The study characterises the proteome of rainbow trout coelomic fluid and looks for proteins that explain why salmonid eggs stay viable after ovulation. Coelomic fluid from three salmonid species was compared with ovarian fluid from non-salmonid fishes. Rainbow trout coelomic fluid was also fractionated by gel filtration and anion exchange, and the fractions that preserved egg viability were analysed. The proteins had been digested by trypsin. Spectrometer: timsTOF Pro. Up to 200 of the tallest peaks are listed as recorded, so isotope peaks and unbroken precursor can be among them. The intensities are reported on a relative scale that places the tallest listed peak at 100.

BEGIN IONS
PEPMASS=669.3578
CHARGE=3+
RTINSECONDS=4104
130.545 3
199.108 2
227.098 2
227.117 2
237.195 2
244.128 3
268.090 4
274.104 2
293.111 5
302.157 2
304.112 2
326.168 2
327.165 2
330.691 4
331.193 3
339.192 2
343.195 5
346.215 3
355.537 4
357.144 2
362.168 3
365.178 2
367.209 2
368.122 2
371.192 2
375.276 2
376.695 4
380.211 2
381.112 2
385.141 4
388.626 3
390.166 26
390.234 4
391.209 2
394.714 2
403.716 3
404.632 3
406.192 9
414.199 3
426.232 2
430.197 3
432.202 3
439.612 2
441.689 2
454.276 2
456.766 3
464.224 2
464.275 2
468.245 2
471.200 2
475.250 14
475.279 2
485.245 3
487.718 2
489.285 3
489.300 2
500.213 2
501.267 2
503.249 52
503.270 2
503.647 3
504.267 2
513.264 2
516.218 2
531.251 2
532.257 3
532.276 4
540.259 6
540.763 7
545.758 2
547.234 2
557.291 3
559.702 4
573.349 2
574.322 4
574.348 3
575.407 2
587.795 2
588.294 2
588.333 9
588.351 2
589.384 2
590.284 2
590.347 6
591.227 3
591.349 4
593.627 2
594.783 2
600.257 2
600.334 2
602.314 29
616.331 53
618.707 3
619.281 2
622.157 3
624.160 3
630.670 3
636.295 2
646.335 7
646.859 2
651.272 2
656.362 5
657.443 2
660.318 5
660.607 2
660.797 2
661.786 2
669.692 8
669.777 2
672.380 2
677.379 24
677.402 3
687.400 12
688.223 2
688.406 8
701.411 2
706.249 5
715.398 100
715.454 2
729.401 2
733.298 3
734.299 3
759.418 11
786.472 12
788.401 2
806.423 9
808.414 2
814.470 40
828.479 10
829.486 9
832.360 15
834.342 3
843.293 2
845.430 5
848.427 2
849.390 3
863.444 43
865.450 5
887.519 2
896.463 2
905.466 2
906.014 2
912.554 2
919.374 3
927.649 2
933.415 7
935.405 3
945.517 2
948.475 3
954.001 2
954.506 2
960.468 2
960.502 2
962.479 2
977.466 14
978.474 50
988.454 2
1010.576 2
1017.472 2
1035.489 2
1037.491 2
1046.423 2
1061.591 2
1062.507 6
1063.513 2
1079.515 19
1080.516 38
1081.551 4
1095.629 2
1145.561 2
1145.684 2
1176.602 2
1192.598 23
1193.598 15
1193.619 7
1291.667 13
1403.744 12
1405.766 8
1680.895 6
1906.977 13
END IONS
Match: VPEYLIVITDGESTDKVK
Match confidence: 99%
Modifications: none; Theoretical neutral mass: 2005.0619 Da; Mass error: -5.2 ppm; Matched intensity: 60%; Bond coverage: 14 of 17; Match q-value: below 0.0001; From protein: VWFA domain-containing protein (A0A8C9XHF1); Residues whose order the peaks leave open: D15-K18
Marked peaks:
- y4+, 489.30
- y5+, 590.35
- y6+, 677.38
- y6++, 339.19
- y7+, 806.42
- y7++, 403.72
- y8+, 863.44
- y9+, 978.47
- y10+, 1079.52
- y10++, 540.26
- y11+, 1192.60
- y12+, 1291.67
- y12++, 646.34
- y14++, 759.42
- y15+, 1680.90
- y16++, 905.47
- y17+, 1906.98
- y17++, 954.00
- b3+, 326.17
- b5+, 602.31
- b6+, 715.40
- b7+, 814.47
- y7-H2O+, 788.40
- y7-H2O++, 394.71
- y8-H2O+, 845.43
- y9-H2O+, 960.47
- y10-NH3+, 1062.51
- y10-H2O++, 531.25
- y11-H2O++, 587.80
- y16-H2O++, 896.46
- b9-H2O+, 1010.58
- a5+, 574.32
- a6+, 687.40
- a7+, 786.47
- DK internal, 244.13
- TDG internal, 274.10
- EY internal, 293.11
- STD internal, 304.11
- DKV internal, 343.20
- PEY internal, 390.17
- YLI internal, 390.23
- EYL internal, 406.19
- PEYL internal, 503.25
- PEYLI internal, 616.33
- y10++ isotope, 540.76
- y11-H2O++ isotope, 588.29
- y5+ isotope, 591.35
- a6+ isotope, 688.41
- y17++ isotope, 954.51
- y10-NH3+ isotope, 1063.51
- y11+ isotope, 1193.60